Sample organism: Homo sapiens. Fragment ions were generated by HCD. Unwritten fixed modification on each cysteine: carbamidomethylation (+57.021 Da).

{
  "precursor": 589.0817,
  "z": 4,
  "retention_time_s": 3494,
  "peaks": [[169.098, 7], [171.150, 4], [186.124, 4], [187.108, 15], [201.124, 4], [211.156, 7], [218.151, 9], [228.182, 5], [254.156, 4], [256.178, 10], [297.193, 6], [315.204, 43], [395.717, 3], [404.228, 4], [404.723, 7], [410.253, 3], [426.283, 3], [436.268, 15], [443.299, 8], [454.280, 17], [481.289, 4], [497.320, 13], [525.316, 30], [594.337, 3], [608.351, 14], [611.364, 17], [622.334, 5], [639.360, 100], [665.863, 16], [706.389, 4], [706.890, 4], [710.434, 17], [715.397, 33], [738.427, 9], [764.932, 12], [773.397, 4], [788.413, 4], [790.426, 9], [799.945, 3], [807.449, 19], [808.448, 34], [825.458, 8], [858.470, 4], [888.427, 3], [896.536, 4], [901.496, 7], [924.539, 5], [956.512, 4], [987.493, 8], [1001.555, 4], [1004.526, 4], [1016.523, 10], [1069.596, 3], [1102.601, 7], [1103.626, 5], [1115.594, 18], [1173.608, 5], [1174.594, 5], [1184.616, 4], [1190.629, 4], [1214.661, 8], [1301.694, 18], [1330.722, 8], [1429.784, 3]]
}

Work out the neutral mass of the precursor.
By the relation M = (m/z − 1.00728) × 4, M is 2352.298 Da.

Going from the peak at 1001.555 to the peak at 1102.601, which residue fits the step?
The spacing of 101.046 matches threonine (T), whose residue mass is 101.048.

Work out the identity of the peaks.
  218.15 y2 +AK
  315.20 y3 +P
  443.30 y4 +K
  1001.56 y8
  1102.60 y9 +T
  608.35 y10^2 +L
  1330.72 y11 +D
  665.86 y11^2
  1429.78 y12 +V
  715.40 y12^2
  764.93 y13^2 +V
  808.45 y14^2 +S
  256.18 b2 +RV
  454.28 b4 +PT
  525.32 b5 +A
  639.36 b6 +N
  738.43 b7 +V
  825.46 b8 +S
  201.12 y2-NH3
  297.19 y3-H2O
  706.39 y12-H2O^2
  706.89 y12-NH3^2
  436.27 b4-H2O
  254.16 b5-H2O^2
  622.33 b6-NH3
  807.45 b8-H2O
  404.23 b8-H2O^2
  404.72 b8-NH3^2
  228.18 a2
  426.28 a4
  497.32 a5
  611.36 a6
  710.43 a7
  169.10 PA internal
  187.11 VS internal

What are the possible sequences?
* RVPTANVSVVDLTCRLEKPAK (confidence 0.99)

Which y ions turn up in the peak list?
y2, y3, y4, y8, y9, y10, y11, y12, y13 and y14.